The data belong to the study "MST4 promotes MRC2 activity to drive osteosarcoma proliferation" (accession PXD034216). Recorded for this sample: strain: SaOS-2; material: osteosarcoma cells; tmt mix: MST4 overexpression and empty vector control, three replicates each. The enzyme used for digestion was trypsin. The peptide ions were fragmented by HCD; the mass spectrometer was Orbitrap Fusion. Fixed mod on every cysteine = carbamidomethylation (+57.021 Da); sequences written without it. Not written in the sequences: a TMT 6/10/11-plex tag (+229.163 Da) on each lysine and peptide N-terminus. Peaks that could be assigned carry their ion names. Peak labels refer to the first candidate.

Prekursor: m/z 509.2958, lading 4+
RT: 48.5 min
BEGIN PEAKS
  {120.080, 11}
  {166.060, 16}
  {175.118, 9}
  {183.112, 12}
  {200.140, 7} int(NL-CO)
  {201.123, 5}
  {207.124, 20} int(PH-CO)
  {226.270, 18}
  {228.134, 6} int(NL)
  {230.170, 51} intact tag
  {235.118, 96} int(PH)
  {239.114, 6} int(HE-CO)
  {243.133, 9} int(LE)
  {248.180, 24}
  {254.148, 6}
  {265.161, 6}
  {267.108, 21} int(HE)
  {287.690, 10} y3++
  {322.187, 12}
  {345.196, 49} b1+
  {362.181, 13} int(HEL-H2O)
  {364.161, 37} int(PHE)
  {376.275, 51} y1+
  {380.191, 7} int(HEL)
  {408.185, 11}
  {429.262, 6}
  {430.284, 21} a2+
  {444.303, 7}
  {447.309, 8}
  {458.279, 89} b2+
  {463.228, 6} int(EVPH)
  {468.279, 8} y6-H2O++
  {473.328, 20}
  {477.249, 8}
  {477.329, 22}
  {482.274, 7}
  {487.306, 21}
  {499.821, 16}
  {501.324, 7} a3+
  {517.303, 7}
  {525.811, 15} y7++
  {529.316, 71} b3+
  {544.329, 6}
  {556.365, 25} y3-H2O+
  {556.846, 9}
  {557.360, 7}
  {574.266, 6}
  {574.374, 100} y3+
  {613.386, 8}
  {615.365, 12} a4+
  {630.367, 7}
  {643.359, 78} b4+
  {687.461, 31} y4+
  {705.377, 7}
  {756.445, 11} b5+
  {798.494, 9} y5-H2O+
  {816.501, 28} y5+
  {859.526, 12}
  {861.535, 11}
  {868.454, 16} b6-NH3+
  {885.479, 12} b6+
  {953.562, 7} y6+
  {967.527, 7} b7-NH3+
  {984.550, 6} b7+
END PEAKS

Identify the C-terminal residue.
It is lysine (K).

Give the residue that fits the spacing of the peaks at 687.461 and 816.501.
The spacing of 129.040 matches glutamate (E), whose residue mass is 129.043.

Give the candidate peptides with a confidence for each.
1) DLANLEVPHELPTK	secure

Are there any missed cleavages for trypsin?
No site was missed.

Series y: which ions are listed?
y1, y3, y4, y5, y6 and y7.

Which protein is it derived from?
Transcriptional repressor p66-beta (GATAD2B, Q8WXI9), residues 53 to 66.